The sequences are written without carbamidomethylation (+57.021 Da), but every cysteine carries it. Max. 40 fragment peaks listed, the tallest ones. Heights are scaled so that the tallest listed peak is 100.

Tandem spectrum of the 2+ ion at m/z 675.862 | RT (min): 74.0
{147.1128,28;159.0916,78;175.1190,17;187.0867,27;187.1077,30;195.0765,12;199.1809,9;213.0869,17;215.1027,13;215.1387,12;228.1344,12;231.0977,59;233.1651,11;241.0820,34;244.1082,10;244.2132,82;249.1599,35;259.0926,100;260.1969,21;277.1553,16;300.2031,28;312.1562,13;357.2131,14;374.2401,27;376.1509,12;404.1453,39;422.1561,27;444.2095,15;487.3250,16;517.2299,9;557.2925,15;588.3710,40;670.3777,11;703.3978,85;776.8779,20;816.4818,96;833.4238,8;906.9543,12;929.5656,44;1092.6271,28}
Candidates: {"EEYLLDTLNLK": "99%"}
Modifications: none | Molecular formula: C61H99N13O21 | Calculated mass: 1349.7078 Da | Backbone bonds with an ion: 9 of 10 | Order not fixed by the main ion series: none
Explained peaks:
{147.1128,28 <y1>;159.0916,78 <?>;175.1190,17 <?>;187.0867,27 <?>;187.1077,30 <?>;195.0765,12 <?>;199.1809,9 <?>;213.0869,17 <?>;215.1027,13 <?>;215.1387,12 <internal-TL>;228.1344,12 <internal-LN>;231.0977,59 <a2>;233.1651,11 <?>;241.0820,34 <b2-H2O>;244.1082,10 <?>;244.2132,82 <?>;249.1599,35 <internal-YL-CO>;259.0926,100 <b2>;260.1969,21 <y2>;277.1553,16 <internal-YL>;300.2031,28 <?>;312.1562,13 <?>;357.2131,14 <y3-NH3>;374.2401,27 <y3>;376.1509,12 <?>;404.1453,39 <b3-H2O>;422.1561,27 <b3>;444.2095,15 <internal-DTLN>;487.3250,16 <y4>;517.2299,9 <b4-H2O>;557.2925,15 <?>;588.3710,40 <y5>;670.3777,11 <?>;703.3978,85 <y6>;776.8779,20 <?>;816.4818,96 <y7>;833.4238,8 <?>;906.9543,12 <?>;929.5656,44 <y8>;1092.6271,28 <y9>}

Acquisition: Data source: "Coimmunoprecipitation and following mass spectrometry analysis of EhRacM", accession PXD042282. The sample is from Entamoeba histolytica HM-1:IMSS. Sample details: strain: HM-1:IMSS; material: trophozoites; genotype: HA-EhRacM overexpression; treatment: DSP crosslinking; medium: BIS medium; extract: anti-HA co-immunoprecipitation eluate. Digestion enzyme: trypsin. Data were collected on Orbitrap Fusion Lumos.